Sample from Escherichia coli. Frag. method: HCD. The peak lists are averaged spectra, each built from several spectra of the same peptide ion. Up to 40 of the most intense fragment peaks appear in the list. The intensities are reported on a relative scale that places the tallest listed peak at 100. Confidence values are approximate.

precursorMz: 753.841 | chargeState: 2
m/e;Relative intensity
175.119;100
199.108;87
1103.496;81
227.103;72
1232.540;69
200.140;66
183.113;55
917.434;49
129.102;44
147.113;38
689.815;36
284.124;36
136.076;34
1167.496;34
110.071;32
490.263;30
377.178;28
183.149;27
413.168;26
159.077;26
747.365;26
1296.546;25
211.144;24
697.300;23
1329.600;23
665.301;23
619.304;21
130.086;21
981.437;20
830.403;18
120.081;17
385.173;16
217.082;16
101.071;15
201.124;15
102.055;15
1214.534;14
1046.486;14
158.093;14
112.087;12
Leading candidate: IPEGESM(ox)QELSDR
P(correct): 0.99
Modified residues: oxidation on M7 | Formula: C60H99N17O26S | Intensity explained: 56% | Protein's organism: Escherichia coli | Order taken from the database: G4-E5, S6-M7, S11-D12
What each peak is: {"y(1)": 175.119, "y(10)-CH4SO": 1103.496, "y(11)-CH4SO": 1232.540, "y(8)-CH4SO": 917.434, "internal PEG": 284.124, "y(10)": 1167.496, "y(4)": 490.263, "y(3)": 377.178, "a(2)": 183.149, "internal PEGE": 413.168, "y(6)": 747.365, "y(11)": 1296.546, "b(2)": 211.144, "y(12)(2+)": 697.300, "y(12)-CH4SO": 1329.600, "y(12)-CH4SO(2+)": 665.301, "y(5)": 619.304, "y(8)": 981.437, "y(7)-CH4SO": 830.403, "Q immonium": 101.071, "E immonium": 102.055, "y(9)-CH4SO": 1046.486, "y(1)-NH3": 158.093, "R-NH3 immonium": 112.087}